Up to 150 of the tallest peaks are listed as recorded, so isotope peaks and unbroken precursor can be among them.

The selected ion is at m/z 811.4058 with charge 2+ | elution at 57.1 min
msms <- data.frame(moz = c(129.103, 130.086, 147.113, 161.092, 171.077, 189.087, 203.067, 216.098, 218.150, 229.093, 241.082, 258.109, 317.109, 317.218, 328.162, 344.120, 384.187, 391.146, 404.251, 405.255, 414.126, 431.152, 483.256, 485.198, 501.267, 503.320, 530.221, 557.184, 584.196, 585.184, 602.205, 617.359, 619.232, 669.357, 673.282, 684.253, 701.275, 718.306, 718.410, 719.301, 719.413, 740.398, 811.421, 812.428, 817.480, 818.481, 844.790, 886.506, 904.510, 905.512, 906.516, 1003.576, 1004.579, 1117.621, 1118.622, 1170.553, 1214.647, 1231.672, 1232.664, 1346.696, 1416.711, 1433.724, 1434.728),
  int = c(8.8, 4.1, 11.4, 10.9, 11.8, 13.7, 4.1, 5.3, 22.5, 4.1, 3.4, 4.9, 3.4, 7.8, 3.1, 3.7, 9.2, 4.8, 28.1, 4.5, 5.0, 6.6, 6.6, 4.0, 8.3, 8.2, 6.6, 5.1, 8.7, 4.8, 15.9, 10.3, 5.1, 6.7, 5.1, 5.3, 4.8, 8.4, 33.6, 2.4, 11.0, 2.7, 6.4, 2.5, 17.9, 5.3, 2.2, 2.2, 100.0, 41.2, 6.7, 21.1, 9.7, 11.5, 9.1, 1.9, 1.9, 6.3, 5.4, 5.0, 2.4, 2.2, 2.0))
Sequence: TSSDNNVSVTNVSVAK
Conf.: almost certain
Modified residues: none | Elemental formula: C65H112N20O28 | Error: +1.0 ppm | Explained intensity: 83% | Bond coverage: 14 of 15 | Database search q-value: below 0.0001 | Taxon: Homo sapiens | Neutral mass: 1620.797 Da | Stretches of unproven order: T1-S2
Explained peaks: 129.103 = y(1)-H2O; 130.086 = y(1)-NH3; 147.113 = y(1); 161.092 = a(2); 171.077 = b(2)-H2O; 189.087 = b(2); 203.067 = internal SD; 216.098 = internal TN; 218.150 = y(2); 229.093 = internal NN; 258.109 = b(3)-H2O; 317.109 = internal SDN; 317.218 = y(3); 328.162 = internal NNV; 344.120 = internal DNN; 391.146 = b(4); 404.251 = y(4); 405.255 = y(4) isotope; 431.152 = internal SDNN; 503.320 = y(5); 602.205 = b(6)-NH3; 617.359 = y(6); 619.232 = b(6); 701.275 = b(7)-NH3; 718.306 = b(7); 718.410 = y(7); 719.413 = y(7) isotope; 817.480 = y(8); 818.481 = y(8) isotope; 886.506 = y(9)-H2O; 904.510 = y(9); 905.512 = y(9) isotope; 906.516 = y(9) 2nd isotope; 1003.576 = y(10); 1004.579 = y(10) isotope; 1117.621 = y(11); 1118.622 = y(11) isotope; 1214.647 = y(12)-NH3; 1231.672 = y(12); 1346.696 = y(13); 1433.724 = y(14); 1434.728 = y(14) isotope

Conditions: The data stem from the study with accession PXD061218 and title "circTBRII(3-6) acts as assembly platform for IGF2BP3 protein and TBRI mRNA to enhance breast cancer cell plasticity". Sample from Homo sapiens. Experimental condition: strain: MDA-MB-231; material: cell lysate; extract: RNA pull-down with biotinylated antisense probe, on-bead tryptic digest. The proteins had been digested by trypsin. Which instrument and fragmentation? Orbitrap Exploris 480 and HCD.